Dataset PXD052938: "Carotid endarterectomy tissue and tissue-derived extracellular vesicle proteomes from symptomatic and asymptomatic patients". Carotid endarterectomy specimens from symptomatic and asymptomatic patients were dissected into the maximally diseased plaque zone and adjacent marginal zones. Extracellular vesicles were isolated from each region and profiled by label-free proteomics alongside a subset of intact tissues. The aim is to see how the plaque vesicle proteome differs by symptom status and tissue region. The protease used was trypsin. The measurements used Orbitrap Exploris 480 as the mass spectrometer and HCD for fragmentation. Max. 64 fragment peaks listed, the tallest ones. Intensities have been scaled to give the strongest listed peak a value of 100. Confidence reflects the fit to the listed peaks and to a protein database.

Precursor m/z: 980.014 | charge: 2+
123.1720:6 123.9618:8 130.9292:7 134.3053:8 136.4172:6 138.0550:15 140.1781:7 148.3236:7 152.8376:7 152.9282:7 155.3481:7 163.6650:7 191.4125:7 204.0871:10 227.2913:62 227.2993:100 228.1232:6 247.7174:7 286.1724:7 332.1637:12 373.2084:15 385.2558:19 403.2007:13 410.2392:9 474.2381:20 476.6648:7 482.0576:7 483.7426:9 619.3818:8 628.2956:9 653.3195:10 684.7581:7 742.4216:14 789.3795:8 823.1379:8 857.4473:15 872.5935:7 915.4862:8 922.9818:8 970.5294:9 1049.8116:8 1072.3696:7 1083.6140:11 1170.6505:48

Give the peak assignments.
y3	385.2558
y7	742.4216
y8	857.4473
y9	970.5294
y10	1083.6140
y11	1170.6505
b3	332.1637
b4	403.2007
b5	474.2381
b8	789.3795
b5-CH4SO	410.2392

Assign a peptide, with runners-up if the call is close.
* LAM[+15.9949]AASDISLLDAQSAPLR, 99%

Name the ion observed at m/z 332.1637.
The m/z 332.1637 peak is b3, meaning the first 3 residues (LAM), charge 1+.

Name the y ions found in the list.
y3, y7, y8, y9, y10 and y11.